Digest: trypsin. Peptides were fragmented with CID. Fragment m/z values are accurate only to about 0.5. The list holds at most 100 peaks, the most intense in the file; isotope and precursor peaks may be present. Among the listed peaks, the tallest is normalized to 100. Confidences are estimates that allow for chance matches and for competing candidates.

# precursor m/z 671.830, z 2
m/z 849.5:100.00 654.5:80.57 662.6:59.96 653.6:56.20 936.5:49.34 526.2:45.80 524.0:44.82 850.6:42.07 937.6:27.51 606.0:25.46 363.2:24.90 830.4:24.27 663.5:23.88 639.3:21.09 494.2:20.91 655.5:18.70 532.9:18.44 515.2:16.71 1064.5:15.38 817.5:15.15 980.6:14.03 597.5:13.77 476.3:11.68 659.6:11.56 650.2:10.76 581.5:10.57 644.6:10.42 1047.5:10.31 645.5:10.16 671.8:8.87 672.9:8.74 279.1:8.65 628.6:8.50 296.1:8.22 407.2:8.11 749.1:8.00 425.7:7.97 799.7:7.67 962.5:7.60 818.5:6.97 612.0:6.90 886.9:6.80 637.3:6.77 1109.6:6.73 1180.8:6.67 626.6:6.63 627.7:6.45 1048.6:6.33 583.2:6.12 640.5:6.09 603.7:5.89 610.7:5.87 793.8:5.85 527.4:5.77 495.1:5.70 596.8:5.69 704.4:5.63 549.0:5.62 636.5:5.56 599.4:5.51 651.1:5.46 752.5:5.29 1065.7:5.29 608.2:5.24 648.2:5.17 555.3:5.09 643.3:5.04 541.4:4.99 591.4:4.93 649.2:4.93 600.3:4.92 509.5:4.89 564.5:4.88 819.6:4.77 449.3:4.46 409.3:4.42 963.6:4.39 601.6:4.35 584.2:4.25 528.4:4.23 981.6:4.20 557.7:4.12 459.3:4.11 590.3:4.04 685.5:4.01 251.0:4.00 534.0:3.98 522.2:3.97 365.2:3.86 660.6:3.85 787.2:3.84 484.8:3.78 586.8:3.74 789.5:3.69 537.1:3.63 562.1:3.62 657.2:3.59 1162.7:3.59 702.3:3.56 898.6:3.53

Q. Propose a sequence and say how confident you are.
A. YDQSPLLYSEK, 0.99

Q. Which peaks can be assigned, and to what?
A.
- y(7), 849.5
- parent-H2O++, 662.6
- y(8), 936.5
- y(4), 526.2
- y(9)-H2O++, 524.0
- y(7) isotope, 850.6
- y(8) isotope, 937.6
- y(3), 363.2
- y(5), 639.3
- b(4), 494.2
- y(9)++, 532.9
- y(9), 1064.5
- b(7), 817.5
- b(4)-H2O, 476.3
- y(10)-H2O++, 581.5
- y(9)-NH3, 1047.5
- b(2), 279.1
- b(3), 407.2
- b(8)-H2O, 962.5
- b(7) isotope, 818.5
- y(9)-NH3 isotope, 1048.6
- y(4) isotope, 527.4
- b(4) isotope, 495.1
- b(6), 704.4
- y(9) isotope, 1065.7
- b(5), 591.4
- b(8)-H2O isotope, 963.6
- a(2), 251.0
- a(7), 789.5

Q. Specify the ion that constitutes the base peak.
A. Assignment for m/z 849.5: y(7), i.e. the last 7 residues (PLLYSEK), charge 1+.